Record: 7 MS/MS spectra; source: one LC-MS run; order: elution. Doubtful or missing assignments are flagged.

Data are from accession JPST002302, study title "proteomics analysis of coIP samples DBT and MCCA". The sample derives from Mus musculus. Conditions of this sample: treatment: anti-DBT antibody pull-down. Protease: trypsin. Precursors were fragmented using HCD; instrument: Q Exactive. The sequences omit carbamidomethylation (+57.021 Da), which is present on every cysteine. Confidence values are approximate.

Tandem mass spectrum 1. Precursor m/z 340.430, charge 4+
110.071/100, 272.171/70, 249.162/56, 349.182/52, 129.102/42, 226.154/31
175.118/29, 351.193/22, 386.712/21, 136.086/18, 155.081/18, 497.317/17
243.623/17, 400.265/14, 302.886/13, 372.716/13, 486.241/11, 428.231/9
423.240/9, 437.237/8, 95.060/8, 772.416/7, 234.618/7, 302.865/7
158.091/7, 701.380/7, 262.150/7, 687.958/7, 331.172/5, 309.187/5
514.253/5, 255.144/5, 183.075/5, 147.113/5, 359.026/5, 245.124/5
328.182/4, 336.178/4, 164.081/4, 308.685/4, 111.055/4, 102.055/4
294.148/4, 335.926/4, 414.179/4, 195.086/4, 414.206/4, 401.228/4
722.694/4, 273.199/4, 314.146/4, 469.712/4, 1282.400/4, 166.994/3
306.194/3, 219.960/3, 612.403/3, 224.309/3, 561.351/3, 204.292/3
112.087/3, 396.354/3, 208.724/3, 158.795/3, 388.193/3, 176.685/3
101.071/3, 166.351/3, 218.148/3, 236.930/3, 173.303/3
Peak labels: y1 +R at 175.118 | y2 +S at 262.150 | y3 +S at 349.182 | y4 +H at 486.241 | y4 2+ at 243.623 | y5 2+ +T at 294.148 | b7 at 772.416 | y1-NH3 at 158.091 | y2-NH3 at 245.124 | y3-H2O at 331.172 | y4-H2O 2+ at 234.618 | precursor-H2O 4+ at 335.926 | imm(Q) at 101.071 | imm(H) at 110.071 | imm(R-NH3) at 112.087 | precursor-H2O 4+ 13C at 336.178
ID: TQILQTSTHSSR [very high]

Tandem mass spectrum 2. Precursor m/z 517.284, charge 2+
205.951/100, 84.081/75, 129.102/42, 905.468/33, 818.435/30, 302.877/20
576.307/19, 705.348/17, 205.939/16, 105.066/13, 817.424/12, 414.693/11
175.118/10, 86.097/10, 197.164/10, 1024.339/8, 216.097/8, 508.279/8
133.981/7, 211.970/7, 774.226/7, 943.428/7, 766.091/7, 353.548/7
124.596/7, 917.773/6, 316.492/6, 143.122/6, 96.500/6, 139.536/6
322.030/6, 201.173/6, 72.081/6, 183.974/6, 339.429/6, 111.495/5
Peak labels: y1 +R at 175.118 | y5 at 576.307 | y6 +E at 705.348 | y7 +L at 818.435 | y8 +S at 905.468 | precursor-H2O 2+ at 508.279 | imm(K-NH3) at 84.081 | imm(L/I) at 86.097
ID: KSLESINSR [high]

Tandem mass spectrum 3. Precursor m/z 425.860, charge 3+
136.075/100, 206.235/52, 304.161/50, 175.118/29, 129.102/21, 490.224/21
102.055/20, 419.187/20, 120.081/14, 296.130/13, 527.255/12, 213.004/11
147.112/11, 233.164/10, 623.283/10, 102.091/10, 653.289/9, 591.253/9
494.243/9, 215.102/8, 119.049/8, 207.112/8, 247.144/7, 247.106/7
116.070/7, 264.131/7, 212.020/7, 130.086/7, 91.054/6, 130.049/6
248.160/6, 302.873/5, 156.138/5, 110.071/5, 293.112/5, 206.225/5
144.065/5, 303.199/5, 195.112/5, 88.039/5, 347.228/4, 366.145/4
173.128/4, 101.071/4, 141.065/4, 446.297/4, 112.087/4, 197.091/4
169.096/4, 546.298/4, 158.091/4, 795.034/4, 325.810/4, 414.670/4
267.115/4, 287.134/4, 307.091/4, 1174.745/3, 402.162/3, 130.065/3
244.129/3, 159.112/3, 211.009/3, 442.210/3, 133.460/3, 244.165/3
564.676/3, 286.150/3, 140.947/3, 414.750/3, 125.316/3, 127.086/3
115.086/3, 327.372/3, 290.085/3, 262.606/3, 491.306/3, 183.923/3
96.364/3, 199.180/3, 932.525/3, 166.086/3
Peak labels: y1 +R at 175.118 | y2 +E at 304.161 | y3 +D at 419.187 | y4 +A at 490.224 | y5 +Y at 653.289 | b4 at 494.243 | b5 +E at 623.283 | y1-NH3 at 158.091 | y2-H2O at 286.150 | y2-NH3 at 287.134 | y3-NH3 at 402.162 | int. MAY at 366.145 | imm(D) at 88.039 | imm(E) at 102.055 | imm(R-NH3) at 112.087 | imm(Y) at 136.075
ID: KMAYEYADER [very high]

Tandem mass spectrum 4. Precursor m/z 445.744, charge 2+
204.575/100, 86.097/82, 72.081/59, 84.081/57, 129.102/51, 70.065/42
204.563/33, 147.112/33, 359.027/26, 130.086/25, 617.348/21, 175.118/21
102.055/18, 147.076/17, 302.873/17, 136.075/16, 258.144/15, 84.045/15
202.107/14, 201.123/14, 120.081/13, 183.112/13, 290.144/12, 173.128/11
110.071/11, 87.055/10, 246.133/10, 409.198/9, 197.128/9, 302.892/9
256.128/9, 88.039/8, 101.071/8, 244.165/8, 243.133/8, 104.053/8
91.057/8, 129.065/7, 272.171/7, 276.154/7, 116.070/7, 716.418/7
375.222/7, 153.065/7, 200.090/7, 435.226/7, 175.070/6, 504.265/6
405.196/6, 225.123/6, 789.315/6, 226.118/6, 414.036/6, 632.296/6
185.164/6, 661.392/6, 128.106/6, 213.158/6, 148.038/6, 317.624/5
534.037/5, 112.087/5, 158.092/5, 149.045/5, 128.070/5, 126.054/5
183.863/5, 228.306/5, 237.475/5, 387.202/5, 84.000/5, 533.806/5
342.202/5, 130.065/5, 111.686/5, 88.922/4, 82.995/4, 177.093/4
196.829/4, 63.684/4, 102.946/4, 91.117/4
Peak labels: y1 +K at 147.112 | y2 +E at 276.154 | y3 +V at 375.222 | y4 +E at 504.265 | y5 +L at 617.348 | y6 +V at 716.418 | b2 +SS at 175.070 | y1-H2O at 129.102 | y1-NH3 at 130.086 | y2-H2O at 258.144 | b3-H2O at 256.128 | a2 at 147.076 | int. VLE at 342.202 | imm(V) at 72.081 | imm(E-H2O) at 84.045 | imm(K-NH3) at 84.081 | imm(L/I) at 86.097 | imm(E) at 102.055
ID: SSVLEVEK [very high]

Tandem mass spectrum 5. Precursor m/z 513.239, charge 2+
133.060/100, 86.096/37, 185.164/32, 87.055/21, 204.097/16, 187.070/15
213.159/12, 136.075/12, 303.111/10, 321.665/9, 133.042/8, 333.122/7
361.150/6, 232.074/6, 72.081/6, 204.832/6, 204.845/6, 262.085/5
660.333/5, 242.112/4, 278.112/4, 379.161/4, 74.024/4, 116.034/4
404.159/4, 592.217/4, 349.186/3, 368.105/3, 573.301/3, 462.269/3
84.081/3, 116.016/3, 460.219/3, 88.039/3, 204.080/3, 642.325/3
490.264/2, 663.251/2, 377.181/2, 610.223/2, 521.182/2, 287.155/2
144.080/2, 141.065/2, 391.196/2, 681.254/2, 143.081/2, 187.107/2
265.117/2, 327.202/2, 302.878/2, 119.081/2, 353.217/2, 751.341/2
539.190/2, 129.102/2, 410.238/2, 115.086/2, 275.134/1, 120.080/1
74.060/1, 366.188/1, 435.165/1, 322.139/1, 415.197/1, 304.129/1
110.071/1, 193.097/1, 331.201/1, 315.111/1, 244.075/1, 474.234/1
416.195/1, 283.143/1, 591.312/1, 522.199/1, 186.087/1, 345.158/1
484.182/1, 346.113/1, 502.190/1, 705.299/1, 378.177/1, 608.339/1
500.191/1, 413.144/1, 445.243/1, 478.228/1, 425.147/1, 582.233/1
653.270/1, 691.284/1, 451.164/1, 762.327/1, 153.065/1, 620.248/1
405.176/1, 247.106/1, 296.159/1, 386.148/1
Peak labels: none made
ID: unidentified

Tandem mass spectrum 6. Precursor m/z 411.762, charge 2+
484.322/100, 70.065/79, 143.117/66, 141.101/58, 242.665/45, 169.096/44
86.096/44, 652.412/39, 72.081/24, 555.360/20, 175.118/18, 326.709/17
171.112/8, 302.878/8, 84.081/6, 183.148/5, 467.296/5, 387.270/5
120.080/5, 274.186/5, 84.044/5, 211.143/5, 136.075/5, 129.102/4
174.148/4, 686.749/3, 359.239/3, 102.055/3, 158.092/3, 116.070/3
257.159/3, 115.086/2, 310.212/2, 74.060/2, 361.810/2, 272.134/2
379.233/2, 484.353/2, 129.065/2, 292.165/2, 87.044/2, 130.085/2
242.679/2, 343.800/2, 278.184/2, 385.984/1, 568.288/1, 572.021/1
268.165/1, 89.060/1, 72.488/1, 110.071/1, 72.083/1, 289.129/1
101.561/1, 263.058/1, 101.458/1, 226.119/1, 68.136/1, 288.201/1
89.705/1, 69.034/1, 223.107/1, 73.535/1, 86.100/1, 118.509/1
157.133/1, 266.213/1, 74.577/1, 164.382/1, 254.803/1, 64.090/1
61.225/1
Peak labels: y1 +R at 175.118 | y2 +L at 288.201 | y4 +VP at 484.322 | y4 2+ at 242.665 | y5 +A at 555.360 | y5 2+ at 278.184 | y6 +P at 652.412 | y6 2+ at 326.709 | b2 +K(+42.01)P at 268.165 | y1-NH3 at 158.092 | y4-NH3 at 467.296 | a1 at 143.117 | int. PA-CO at 141.101 | int. PA at 169.096 | int. AV at 171.112 | int. PL-CO at 183.148 | int. PL at 211.143 | int. VPL at 310.212 | imm(P) at 70.065 | imm(V) at 72.081 | imm(L/I) at 86.096
ID: K(+42.01)PAVPLR [very low]; else K(+42.01)PAPVLR [very low]; else (+42.01)-KPAVPLR [very low]

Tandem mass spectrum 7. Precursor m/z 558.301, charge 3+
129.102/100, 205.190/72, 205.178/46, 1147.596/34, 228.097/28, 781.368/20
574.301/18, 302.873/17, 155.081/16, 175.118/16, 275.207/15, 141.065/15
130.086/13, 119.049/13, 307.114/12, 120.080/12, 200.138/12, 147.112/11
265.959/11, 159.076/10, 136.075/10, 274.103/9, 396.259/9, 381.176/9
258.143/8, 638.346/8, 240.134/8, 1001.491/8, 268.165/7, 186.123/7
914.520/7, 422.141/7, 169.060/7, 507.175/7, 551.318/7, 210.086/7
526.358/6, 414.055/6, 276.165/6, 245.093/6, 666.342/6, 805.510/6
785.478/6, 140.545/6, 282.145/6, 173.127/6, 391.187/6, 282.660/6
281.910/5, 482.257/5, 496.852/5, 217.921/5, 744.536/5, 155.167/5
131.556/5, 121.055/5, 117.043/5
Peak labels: y1 +K at 147.112 | y2 +K at 275.207 | y4 +FE at 551.318 | y4 2+ at 276.165 | y5 +D at 666.342 | y6 +D at 781.368 | y6 2+ at 391.187 | y10 at 1147.596 | y10 2+ at 574.301 | y11 2+ +K at 638.346 | b2 +(+42.01)-AN at 228.097 | y1-H2O at 129.102 | y1-NH3 at 130.086 | b2-H2O at 210.086 | b4-NH3 at 381.176 | int. PGL at 268.165 | int. VAKP at 396.259 | int. PGLVD at 482.257 | imm(F) at 120.080
ID: (+42.01)-ANVAKPGLVDDFEKK [high]